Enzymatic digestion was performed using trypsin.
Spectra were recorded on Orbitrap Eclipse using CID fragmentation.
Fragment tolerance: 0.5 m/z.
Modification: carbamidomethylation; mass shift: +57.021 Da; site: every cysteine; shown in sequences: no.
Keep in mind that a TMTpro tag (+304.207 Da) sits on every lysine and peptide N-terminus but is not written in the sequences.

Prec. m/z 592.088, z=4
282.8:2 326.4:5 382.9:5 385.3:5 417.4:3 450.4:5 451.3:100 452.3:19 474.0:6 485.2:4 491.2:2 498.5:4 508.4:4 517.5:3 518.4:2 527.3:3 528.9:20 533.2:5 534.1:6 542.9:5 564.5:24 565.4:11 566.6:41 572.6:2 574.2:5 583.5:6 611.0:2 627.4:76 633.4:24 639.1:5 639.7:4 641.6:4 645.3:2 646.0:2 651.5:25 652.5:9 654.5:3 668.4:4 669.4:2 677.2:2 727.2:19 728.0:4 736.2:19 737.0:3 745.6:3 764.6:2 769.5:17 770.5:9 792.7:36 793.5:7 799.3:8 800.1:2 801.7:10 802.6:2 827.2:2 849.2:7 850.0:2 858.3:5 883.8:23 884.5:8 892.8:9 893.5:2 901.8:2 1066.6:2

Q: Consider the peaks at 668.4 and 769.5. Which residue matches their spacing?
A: With a residue mass of 101.0, threonine (T) matches the gap of 101.1.

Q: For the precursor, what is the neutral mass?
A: The m/z less the proton mass (1.00728), all multiplied by 4, is 2364.323 Da.

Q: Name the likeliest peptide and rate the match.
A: VTYTPM[Oxidation]APGSYLISIK - 99%

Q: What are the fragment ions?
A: 451.3: y_1, 452.3: y_1 iso1, 564.5: y_2 or y_7 2+, 641.6: y_9 2+, 651.5: y_3, 652.5: y_3 iso1, 668.4: b_3, 669.4: b_3 iso1, 736.2: b_11-H2O 2+, 764.6: y_4, 769.5: b_4, 770.5: b_4 iso1, 792.7: b_12-H2O 2+, 799.3: y_12 2+, 801.7: b_12 2+, 892.8: b_14-H2O 2+, 1066.6: b_7-H2O

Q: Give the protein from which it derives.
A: Filamin-A (FLNA, P21333), residues 2485 to 2500.

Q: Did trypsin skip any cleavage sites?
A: Missed cleavages: none.

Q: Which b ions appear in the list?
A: b3, b4 and b12.